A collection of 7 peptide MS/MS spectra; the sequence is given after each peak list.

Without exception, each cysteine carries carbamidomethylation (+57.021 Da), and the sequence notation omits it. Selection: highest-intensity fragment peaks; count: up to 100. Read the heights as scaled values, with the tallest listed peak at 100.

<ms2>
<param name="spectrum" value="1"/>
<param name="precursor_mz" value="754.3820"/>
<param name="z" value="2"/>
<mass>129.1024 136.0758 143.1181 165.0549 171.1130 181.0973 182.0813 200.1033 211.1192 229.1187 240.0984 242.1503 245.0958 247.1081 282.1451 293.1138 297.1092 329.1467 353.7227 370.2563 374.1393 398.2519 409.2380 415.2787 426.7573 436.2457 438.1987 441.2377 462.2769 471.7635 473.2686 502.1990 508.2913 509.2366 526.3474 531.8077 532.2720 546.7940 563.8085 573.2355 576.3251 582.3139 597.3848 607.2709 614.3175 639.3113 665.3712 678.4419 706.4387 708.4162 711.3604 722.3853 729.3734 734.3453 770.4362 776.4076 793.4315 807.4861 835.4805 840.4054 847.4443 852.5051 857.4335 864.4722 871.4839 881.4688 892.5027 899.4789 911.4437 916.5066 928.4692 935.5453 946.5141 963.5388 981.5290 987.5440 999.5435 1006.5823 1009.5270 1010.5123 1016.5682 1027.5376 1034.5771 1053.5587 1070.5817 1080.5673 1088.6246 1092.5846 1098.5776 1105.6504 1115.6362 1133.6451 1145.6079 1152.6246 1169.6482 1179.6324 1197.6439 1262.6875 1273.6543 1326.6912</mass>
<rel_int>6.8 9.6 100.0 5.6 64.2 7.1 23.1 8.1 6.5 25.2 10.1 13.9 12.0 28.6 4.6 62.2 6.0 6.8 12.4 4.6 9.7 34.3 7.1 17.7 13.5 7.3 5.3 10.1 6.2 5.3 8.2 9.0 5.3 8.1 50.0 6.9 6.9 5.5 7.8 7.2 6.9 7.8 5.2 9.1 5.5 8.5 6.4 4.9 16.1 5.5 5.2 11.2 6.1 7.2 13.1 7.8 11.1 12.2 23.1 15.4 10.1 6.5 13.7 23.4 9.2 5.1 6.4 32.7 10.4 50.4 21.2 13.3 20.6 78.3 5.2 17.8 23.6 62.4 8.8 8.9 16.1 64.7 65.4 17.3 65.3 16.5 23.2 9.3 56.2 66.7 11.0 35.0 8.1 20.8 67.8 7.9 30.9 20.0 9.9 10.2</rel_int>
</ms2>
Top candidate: AVARKPM[Oxidation]EQAVEY (near certain)
Matched intensity: 57% | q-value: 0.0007 | Species: Caenorhabditis elegans | Order not shown by the fragments: A1-V2, P6-M7
Explained peaks:
a2: 143.1181
b9-CH4SO: 963.5388
a11: 1169.6482
b10-CH4SO: 1034.5771
a10: 1070.5817
b9: 1027.5376
b2: 171.1130
y2-H2O: 293.1138
b10: 1098.5776
b5: 526.3474
b11-CH4SO: 1133.6451
b4: 398.2519
b8: 899.4789
b11: 1197.6439
a9: 999.5435
y1: 182.0813
b8-CH4SO: 835.4805
b12-CH4SO: 1262.6875
b10-H2O: 1080.5673
b7-CH4SO: 706.4387
b3: 242.1503
b7: 770.4362
precursor-CH4SO++: 722.3853
b12: 1326.6912
b8-H2O++: 441.2377
y11-CH4SO: 1273.6543
int PM[Oxidation]E: 374.1393
Y immonium: 136.0758
a8: 871.4839
int PM[Oxidation]EQ: 502.1990
b9-NH3: 1010.5123
b9-H2O: 1009.5270
b11-H2O: 1179.6324
int PM[Oxidation]EQA: 573.2355
int EQA: 329.1467
b8-H2O: 881.4688
a4: 370.2563

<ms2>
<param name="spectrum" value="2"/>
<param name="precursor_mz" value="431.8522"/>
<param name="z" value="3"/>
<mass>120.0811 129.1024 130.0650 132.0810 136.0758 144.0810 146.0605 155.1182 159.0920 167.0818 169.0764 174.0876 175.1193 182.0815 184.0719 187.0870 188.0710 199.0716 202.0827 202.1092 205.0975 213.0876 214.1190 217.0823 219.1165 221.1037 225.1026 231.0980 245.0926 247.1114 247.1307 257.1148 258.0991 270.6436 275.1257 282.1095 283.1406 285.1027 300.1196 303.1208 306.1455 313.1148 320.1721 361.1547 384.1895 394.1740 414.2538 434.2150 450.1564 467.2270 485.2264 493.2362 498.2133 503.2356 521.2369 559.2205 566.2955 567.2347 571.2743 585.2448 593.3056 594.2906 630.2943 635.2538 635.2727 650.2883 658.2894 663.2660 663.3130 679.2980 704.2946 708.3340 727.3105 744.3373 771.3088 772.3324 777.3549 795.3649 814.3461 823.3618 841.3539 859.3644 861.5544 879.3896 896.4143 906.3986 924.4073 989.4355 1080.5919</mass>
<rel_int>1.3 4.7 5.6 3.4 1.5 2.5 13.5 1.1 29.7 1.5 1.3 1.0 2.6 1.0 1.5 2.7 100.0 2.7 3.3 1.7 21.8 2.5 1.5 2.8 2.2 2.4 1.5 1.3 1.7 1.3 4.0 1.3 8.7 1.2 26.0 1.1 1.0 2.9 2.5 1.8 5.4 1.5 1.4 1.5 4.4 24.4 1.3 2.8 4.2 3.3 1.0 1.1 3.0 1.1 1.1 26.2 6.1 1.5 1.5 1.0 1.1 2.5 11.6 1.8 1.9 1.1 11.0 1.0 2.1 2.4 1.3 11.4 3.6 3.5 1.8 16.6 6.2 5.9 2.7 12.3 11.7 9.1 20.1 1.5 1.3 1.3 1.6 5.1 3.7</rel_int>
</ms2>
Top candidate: HHHM[Oxidation]VNSETW (near certain)
Matched intensity: 45% | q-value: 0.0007 | Species: Caenorhabditis elegans | Order not shown by the fragments: H3-M4
Explained peaks:
W immonium: 159.0920
b4: 559.2205
b2: 275.1257
b3-H2O: 394.1740
y1: 205.0975
b6: 772.3324
b7-H2O: 841.3539
a5: 630.2943
b6-CH4SO: 708.3340
b5: 658.2894
b7: 859.3644
b7-CH4SO: 795.3649
y2: 306.1455
a3: 384.1895
a2: 247.1307
a6: 744.3373
int HM[Oxidation]VN: 498.2133
y1-H2O: 187.0870
b5-CH4SO: 594.2906
b8-CH4SO: 924.4073
int M[Oxidation]VN: 361.1547
b2-H2O: 257.1148

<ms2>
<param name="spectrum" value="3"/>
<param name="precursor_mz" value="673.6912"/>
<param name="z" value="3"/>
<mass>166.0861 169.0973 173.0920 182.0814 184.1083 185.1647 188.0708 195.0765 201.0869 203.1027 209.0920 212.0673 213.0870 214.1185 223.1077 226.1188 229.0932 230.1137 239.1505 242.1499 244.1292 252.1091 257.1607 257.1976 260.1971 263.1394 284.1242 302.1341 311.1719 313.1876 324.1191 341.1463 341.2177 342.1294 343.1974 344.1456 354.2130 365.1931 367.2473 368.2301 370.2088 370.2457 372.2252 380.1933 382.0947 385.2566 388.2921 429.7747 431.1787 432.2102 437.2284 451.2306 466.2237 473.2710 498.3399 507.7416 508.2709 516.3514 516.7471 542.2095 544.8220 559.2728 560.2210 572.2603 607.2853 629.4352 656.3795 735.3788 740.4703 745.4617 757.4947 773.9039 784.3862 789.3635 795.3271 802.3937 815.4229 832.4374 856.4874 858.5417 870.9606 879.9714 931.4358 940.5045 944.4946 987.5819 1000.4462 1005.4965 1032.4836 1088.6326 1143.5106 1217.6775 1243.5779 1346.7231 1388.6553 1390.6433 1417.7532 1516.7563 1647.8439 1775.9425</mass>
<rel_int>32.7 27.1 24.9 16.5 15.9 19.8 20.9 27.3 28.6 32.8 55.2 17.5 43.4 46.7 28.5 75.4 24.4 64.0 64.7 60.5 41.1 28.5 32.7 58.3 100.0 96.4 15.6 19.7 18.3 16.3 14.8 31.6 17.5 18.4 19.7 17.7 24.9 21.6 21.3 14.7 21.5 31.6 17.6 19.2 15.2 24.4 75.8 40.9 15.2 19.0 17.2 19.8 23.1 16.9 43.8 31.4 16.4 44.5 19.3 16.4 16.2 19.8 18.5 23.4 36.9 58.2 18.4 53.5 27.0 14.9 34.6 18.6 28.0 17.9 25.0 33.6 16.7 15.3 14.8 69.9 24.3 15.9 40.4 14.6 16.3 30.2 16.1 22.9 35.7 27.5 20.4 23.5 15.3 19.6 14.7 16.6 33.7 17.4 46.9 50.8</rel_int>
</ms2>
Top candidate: DKKTEAEETETQIQKKL (near certain)
Matched intensity: 56% | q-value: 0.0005 | Species: Caenorhabditis elegans | Order not shown by the fragments: D1-K2
Explained peaks:
y2: 260.1971
y3: 388.2921
b2-H2O: 226.1188
y7: 858.5417
int TQ: 230.1137
int QI: 242.1499
int KK: 257.1976
y5: 629.4352
y15: 1775.9425
y14: 1647.8439
y4: 516.3514
y4-H2O: 498.3399
b2: 244.1292
y7++: 429.7747
b8: 931.4358
b9: 1032.4836
y6: 757.4947
y12: 1417.7532
b7: 802.3937
int QK: 257.1607
int IQK: 370.2457
b9-H2O++: 507.7416
y8: 987.5819
int EA: 201.0869
b7-H2O: 784.3862
y9: 1088.6326
y6-NH3: 740.4703
b3-H2O: 354.2130
int EA-CO: 173.0920
int QKK: 385.2566
y10: 1217.6775
b10-H2O++: 572.2603
b8++: 466.2237
int QIQ: 370.2088
b10-H2O: 1143.5106
int TEA: 302.1341
int TQI: 343.1974
y11: 1346.7231
b9++: 516.7471
y13++: 773.9039
b3: 372.2252
b4: 473.2710
y14-H2O++: 815.4229
b12: 1390.6433
b16++: 944.4946
y9++: 544.8220
int TEA-H2O: 284.1242
int TEAE: 431.1787

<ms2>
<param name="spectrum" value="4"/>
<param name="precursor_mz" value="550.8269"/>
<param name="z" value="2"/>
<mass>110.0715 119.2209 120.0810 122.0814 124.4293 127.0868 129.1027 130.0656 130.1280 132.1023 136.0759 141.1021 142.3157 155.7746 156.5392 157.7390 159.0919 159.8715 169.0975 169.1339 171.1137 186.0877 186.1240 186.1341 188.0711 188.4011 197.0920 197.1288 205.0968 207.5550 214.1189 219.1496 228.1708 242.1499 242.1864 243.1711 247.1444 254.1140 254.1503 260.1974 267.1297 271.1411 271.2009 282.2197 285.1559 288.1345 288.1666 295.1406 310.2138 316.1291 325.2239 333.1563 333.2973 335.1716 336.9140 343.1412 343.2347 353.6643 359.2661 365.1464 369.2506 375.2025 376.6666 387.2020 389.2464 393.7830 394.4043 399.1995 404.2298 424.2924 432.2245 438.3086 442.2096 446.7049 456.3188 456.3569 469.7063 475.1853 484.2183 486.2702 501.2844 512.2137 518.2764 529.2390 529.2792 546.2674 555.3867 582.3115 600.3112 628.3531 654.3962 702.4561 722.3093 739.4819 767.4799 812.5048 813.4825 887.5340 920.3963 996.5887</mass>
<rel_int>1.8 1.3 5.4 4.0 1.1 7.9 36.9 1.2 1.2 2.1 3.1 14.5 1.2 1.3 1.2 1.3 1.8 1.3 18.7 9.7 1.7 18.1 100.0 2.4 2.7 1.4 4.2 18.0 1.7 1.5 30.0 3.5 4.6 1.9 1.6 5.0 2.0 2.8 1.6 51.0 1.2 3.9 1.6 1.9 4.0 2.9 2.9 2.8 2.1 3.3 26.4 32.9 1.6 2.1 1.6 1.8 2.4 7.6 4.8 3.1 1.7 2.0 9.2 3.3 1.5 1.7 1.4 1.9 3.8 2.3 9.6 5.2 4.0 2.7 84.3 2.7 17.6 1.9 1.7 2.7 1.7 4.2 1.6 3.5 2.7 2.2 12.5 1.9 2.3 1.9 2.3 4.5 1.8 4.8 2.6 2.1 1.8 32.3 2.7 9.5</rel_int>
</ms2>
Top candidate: NVGQFVPVKL (near certain)
Matched intensity: 66% | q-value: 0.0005 | Species: Caenorhabditis elegans | Order not shown by the fragments: N1-V2
Explained peaks:
a2: 186.1240
y4: 456.3188
y2: 260.1974
int GQF: 333.1563
y8: 887.5340
b2: 214.1189
int PVK: 325.2239
int GQ: 186.0877
int VP: 197.1288
y5: 555.3867
int VP-CO: 169.1339
int VGQF: 432.2245
F immonium: 120.0810
y4-H2O: 438.3086
y2-NH3: 243.1711
y3: 359.2661
int VK: 228.1708
y6: 702.4561
b2-NH3: 197.0920
int VGQ: 285.1559
b3: 271.1411
int FV-CO: 219.1496
b5-NH3: 529.2390
b3-NH3: 254.1140
int VPVK: 424.2924
b5: 546.2674
y1: 132.1023
int QFV: 375.2025
int FV: 247.1444
b4: 399.1995
y7-NH3: 813.4825
y2-H2O: 242.1864
a5: 518.2764

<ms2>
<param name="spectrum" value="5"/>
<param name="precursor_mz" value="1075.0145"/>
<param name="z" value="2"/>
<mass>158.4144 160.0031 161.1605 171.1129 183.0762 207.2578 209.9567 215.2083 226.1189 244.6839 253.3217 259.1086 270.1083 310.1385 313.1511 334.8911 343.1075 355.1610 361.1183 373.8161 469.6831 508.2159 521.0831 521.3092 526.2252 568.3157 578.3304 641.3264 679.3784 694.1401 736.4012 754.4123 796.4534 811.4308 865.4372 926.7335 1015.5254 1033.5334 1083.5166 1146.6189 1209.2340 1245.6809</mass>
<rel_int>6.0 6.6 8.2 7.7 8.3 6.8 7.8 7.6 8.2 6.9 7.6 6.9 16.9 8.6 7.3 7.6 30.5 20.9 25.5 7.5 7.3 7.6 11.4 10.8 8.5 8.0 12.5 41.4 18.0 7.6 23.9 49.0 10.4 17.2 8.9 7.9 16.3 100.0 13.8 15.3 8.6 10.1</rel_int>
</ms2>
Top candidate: EACVGQDGSVIPAGETGKIGGF (very likely)
Matched intensity: 47% | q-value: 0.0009 | Order not shown by the fragments: E1-C3, V4-S9, P12-A13, G14-E15, K18-F22
Explained peaks:
y11: 1033.5334
b3-H2O: 343.1075
b3: 361.1183
int PAGE: 355.1610
y7: 679.3784
y11-H2O: 1015.5254
y12: 1146.6189
y6: 578.3304
y5: 521.3092
y13: 1245.6809
y9: 865.4372
b2-H2O: 183.0762
int PAG: 226.1189
int IG: 171.1129

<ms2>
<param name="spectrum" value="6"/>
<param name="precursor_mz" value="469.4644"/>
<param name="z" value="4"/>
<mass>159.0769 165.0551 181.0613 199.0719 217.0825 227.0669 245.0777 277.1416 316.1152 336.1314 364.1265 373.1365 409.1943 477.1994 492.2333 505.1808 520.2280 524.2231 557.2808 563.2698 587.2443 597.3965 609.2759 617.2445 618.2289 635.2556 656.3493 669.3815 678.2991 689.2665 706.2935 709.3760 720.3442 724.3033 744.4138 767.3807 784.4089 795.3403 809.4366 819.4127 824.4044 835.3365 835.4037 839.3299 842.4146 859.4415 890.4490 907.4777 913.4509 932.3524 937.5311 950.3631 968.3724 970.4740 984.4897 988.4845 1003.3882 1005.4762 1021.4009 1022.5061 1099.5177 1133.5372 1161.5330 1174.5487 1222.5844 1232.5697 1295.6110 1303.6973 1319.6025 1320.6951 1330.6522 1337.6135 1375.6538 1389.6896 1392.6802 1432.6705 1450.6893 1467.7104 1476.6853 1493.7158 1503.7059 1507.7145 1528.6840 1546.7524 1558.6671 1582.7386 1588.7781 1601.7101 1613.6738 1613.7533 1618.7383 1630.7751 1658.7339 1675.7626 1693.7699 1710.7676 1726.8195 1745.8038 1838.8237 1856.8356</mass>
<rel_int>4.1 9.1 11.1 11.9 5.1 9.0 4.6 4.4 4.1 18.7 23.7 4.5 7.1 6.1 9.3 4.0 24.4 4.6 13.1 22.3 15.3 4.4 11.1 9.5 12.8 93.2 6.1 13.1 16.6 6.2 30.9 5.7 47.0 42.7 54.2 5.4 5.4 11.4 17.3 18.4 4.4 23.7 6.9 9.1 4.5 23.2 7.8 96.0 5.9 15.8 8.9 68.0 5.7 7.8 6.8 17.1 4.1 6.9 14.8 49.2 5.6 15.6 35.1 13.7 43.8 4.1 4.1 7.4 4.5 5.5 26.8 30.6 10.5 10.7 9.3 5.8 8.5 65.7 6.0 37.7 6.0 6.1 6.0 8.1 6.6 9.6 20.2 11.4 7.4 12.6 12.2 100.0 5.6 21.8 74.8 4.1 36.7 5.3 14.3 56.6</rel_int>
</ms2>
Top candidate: EDHRDAEDAVRARDGY (near certain)
Matched intensity: 53% | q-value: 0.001 | Species: Caenorhabditis elegans | Order not shown by the fragments: A9-G15
Explained peaks:
y14: 1630.7751
y8: 907.4777
b5-H2O: 635.2556
b15: 1693.7699
b8-H2O: 950.3631
y9: 1022.5061
y6-NH3: 720.3442
y11: 1222.5844
b6: 724.3033
y13: 1493.7158
b6-H2O: 706.2935
y12: 1337.6135
b4-H2O: 520.2280
b3-H2O: 364.1265
b7-H2O: 835.3365
b15-H2O: 1675.7626
y7-NH3: 819.4127
y10-H2O: 1133.5372
b9-H2O: 1021.4009
y14-NH3: 1613.7533
b14-H2O: 1618.7383
b2-H2O: 227.0669
y8-NH3: 890.4490
int DHR: 409.1943
y9-NH3: 1005.4762
b13-H2O: 1503.7059
y13-NH3: 1476.6853
b8: 968.3724
y15: 1745.8038
a2: 217.0825
b2: 245.0777
int DHRD: 524.2231
y12-H2O: 1319.6025
int DAE: 316.1152

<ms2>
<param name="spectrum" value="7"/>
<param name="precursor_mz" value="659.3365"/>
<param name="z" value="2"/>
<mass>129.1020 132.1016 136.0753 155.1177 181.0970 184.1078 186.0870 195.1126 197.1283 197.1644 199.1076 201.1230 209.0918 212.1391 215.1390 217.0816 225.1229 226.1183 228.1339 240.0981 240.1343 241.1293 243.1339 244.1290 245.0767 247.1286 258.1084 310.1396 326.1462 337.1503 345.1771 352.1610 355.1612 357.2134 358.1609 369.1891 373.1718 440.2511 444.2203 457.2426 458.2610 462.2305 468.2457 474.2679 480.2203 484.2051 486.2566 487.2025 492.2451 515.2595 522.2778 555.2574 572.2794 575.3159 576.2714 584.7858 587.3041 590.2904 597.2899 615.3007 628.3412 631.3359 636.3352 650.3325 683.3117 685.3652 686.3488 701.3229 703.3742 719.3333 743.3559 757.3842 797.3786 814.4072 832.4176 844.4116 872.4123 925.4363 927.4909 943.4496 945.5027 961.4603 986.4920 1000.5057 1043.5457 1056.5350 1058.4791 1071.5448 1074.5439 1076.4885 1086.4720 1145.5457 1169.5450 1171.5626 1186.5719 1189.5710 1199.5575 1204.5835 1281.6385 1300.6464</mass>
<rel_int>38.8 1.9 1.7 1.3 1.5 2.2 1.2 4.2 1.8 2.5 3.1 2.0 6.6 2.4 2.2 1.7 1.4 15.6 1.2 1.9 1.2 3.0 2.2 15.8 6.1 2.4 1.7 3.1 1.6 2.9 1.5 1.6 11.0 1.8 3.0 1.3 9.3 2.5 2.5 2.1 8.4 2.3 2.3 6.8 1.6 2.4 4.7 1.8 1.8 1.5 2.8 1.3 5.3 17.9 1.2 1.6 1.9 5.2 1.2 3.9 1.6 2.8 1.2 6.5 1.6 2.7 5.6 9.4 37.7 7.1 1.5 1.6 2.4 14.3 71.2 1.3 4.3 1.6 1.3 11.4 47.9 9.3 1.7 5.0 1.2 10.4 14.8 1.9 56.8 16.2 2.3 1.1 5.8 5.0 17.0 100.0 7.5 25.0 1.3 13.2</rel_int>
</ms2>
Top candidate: KDELEQTRADL (near certain)
Matched intensity: 68% | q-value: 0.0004 | Species: Caenorhabditis elegans | Order not shown by the fragments: none
Explained peaks:
y10: 1189.5710
y7: 832.4176
y9: 1074.5439
y8: 945.5027
y6: 703.3742
y5: 575.3159
b10: 1186.5719
b2: 244.1290
b2-H2O: 226.1183
y7-H2O: 814.4072
b3-H2O: 355.1612
y9-H2O: 1056.5350
b3: 373.1718
a4: 458.2610
y4: 474.2679
precursor-H2O++: 650.3325
int DE: 245.0767
b10-NH3: 1169.5450
y6-NH3: 686.3488
y10-H2O: 1171.5626
b8: 1000.5057
b4: 486.2566
b5: 615.3007
int DEL: 358.1609
y6-H2O: 685.3652
int TRAD: 444.2203
y2: 247.1286
b4-H2O: 468.2457
int EL-CO: 215.1390
int EL: 243.1339
y4-NH3: 457.2426
int EQ-H2O: 240.0981
a5: 587.3041
b9: 1071.5448
y1: 132.1016
b8-NH3++: 492.2451
int DELE: 487.2025
int DE-CO: 217.0816
int EQ: 258.1084
b10-H2O++: 584.7858
a3: 345.1771
b6: 743.3559
int EQTR: 515.2595
int EL-H2O: 225.1229
b7: 844.4116
y8-H2O: 927.4909
b5-H2O: 597.2899
a9: 1043.5457

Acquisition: Sample organism: Caenorhabditis elegans. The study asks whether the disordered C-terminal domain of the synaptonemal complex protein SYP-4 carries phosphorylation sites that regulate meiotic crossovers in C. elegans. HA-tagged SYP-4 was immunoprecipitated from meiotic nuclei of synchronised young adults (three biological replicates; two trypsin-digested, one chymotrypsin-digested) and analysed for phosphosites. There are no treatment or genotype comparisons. The protein sample was treated with chymotrypsin for digestion.